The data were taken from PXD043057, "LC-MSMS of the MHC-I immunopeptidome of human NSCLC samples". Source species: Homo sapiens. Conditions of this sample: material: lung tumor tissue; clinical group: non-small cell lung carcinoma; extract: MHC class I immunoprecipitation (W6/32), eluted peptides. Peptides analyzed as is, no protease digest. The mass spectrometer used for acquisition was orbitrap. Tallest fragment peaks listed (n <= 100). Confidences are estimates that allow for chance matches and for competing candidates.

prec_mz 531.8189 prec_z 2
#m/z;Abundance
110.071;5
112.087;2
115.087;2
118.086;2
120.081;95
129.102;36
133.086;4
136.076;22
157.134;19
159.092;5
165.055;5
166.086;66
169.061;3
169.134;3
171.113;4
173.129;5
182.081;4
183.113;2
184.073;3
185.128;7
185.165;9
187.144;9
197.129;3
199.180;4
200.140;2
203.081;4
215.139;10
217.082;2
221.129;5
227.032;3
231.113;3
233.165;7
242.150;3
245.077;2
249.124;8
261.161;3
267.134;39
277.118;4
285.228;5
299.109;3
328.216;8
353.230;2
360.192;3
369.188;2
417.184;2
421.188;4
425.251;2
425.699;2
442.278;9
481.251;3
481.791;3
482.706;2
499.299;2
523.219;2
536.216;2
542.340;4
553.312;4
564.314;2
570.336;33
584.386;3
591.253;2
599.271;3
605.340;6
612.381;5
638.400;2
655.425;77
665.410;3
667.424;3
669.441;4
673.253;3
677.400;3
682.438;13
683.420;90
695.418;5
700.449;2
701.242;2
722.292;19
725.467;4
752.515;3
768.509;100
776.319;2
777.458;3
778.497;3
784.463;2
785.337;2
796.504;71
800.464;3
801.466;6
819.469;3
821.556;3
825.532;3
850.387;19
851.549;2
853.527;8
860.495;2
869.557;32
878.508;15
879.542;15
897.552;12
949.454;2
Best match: ALTRAGILTF (confident, 99%)
Precursor mass error: -0.1 ppm
Share of listed intensity explained: 69%
Stretches of unproven order: A1-L2, A5-G6
Peak annotations: 112.087 immonium R-NH3; 120.081 immonium F; 157.134 a2; 166.086 y1; 171.113 internal GI; 185.128 b2; 187.144 internal LT-CO; 197.129 internal LT-H2O; 215.139 internal LT; 242.150 internal AGI; 249.124 y2-H2O; 267.134 y2; 425.251 b4-NH3; 442.278 b4; 542.340 a6; 553.312 b6-NH3; 570.336 b6; 655.425 a7; 665.410 b7-H2O; 683.420 b7; 768.509 a8; 777.458 y7; 778.497 b8-H2O; 796.504 b8; 860.495 y8-H2O; 869.557 a9; 878.508 y8; 879.542 b9-H2O; 897.552 b9